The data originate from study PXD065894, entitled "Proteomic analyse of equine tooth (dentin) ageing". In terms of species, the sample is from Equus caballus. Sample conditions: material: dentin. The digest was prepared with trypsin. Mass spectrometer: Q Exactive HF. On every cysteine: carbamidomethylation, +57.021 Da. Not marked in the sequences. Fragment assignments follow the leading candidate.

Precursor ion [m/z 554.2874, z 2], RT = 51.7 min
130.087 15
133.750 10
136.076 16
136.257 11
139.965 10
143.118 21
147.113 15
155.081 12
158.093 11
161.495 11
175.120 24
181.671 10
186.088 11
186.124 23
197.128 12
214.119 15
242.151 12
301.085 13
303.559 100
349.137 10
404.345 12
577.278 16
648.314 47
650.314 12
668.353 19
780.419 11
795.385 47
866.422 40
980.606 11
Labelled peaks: {"175.120": "y1 +R", "577.278": "y4 +CLE", "648.314": "y5 +A", "795.385": "y6 +F", "866.422": "y7 +A", "242.151": "b3 +AGL", "158.093": "y1-NH3"}
Proposed peptide: AGLAFACLER (secure, 99%)
PTMs: only the fixed ones
Elemental formula: C48H78N14O14S
Calculated monoisotopic mass: 1106.5543 Da
Mass error: +5.4 ppm
Share of listed intensity explained: 34%
Backbone bonds with an ion: 5 of 9
Organism: Equus caballus
Order not fixed by the main ion series: A1-L3, C7-E9